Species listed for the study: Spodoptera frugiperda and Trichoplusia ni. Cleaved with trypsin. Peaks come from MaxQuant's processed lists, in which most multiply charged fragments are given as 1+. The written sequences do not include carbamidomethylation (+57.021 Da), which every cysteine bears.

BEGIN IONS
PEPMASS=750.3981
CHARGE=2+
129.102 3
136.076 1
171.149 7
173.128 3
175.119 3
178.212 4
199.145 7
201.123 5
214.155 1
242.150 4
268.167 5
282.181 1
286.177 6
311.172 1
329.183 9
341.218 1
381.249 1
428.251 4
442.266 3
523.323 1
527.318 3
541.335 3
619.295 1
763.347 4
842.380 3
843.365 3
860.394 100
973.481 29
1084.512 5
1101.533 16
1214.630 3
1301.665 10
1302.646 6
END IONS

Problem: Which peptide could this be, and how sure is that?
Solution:
  VVSLQLPSGPSMER (near certain, 99%)

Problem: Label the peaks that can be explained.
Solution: 171.15 = a2, 173.13 = internal-SL-CO, 175.12 = y1, 199.15 = b2, 201.12 = internal-SL, 214.16 = internal-LQ-CO, 242.15 = internal-LQ, 268.17 = b3-H2O, 286.18 = b3, 311.17 = internal-SLQ-H2O, 329.18 = internal-SLQ, 381.25 = b4-H2O, 428.25 = internal-VSLQ, 442.27 = internal-SLQL, 527.32 = b5, 619.30 = y5, 763.35 = y7, 842.38 = y8-H2O, 843.37 = y8-NH3, 860.39 = y8, 973.48 = y9, 1084.51 = y10-NH3, 1101.53 = y10, 1214.63 = y11, 1301.67 = y12